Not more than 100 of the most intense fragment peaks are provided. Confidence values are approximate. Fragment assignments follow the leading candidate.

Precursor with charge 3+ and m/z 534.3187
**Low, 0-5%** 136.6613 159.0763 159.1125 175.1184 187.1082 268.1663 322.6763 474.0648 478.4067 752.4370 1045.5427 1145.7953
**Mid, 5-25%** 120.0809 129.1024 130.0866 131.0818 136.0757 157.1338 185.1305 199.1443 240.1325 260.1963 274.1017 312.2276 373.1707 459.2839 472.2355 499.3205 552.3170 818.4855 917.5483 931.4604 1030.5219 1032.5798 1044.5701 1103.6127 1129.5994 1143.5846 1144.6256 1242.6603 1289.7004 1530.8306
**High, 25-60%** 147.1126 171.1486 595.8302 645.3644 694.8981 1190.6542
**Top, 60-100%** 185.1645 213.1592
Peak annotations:
y1-H2O	129.1024
y1-NH3	130.0866
int(SA-CO)	131.0818
Y immonium	136.0757
y1	147.1126
int(SA)	159.0763
int(VS-CO)	159.1125
int(VV-CO)	171.1486
a2	185.1645
int(VS)	187.1082
int(VV)	199.1443
b2	213.1592
int(PAA)	240.1325
y2	260.1963
int(SAD)	274.1017
b3	312.2276
int(VSAD)	373.1707
y8 2+	459.2839
y5	499.3205
y10 2+	552.3170
y11 2+	595.8302
y12 2+	645.3644
y13 2+	694.8981
y7	818.4855
y8	917.5483
y9	1032.5798
y10	1103.6127
y11	1190.6542
y12	1289.7004
Interpretation: VLVVSADVYRPAAIK
Match probability: 99%
Mods: none
Share of listed intensity explained: 83%
Backbone bonds with an ion: 10 of 14
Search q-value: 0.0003
Protein's organism: Escherichia coli
Order taken from the database: V1-L2, Y9-R10, P11-A13

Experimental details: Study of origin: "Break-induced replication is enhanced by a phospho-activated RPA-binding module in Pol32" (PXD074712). The study's record names Escherichia coli and Saccharomyces cerevisiae. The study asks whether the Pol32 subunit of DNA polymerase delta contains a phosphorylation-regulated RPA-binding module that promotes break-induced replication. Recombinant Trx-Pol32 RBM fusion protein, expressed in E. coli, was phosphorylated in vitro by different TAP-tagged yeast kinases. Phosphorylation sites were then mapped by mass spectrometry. The sample: material: recombinant Trx-Pol32 RBM (aa 248-264) fusion protein expressed in E. coli; treatment: in vitro kinase reaction with TAP-tagged Cdc7. The sample was digested using trypsin. Spectra from Orbitrap Exploris 480, fragmentation method HCD.